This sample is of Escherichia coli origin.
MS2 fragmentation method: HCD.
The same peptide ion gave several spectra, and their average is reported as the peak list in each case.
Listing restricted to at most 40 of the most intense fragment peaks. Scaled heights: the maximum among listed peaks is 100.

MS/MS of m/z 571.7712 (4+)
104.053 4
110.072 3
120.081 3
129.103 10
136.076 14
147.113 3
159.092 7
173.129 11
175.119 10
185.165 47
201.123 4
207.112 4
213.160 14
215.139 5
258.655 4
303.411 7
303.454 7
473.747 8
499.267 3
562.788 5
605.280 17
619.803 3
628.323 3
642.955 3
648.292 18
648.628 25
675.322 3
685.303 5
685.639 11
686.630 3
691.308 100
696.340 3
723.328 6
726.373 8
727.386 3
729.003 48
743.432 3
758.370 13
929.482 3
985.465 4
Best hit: VLEEMRC[+57.0215]QYEAMVEANRR
Estimated confidence: high, 99%
PTMs: carbamidomethylation on C7 | Monoisotopic mass: 2283.0558 Da | Bonds covered: 8 of 17
Peak assignments:
104.053 4 imm(M)
110.072 3 unknown
120.081 3 unknown
129.103 10 unknown
136.076 14 imm(Y)
147.113 3 unknown
159.092 7 unknown
173.129 11 unknown
175.119 10 y1
185.165 47 a2
201.123 4 unknown
207.112 4 unknown
213.160 14 b2
215.139 5 unknown
258.655 4 y4++
303.411 7 unknown
303.454 7 unknown
473.747 8 y8++
499.267 3 y4-NH3
562.788 5 unknown
605.280 17 b9++
619.803 3 y10++
628.323 3 y5-NH3
642.955 3 unknown
648.292 18 y15+++
648.628 25 y15+++ iso1
675.322 3 y11-NH3++
685.303 5 unknown
685.639 11 unknown
686.630 3 unknown
691.308 100 y16+++
696.340 3 unknown
723.328 6 unknown
726.373 8 unknown
727.386 3 y6-NH3
729.003 48 y17+++
743.432 3 unknown
758.370 13 unknown
929.482 3 unknown
985.465 4 unknown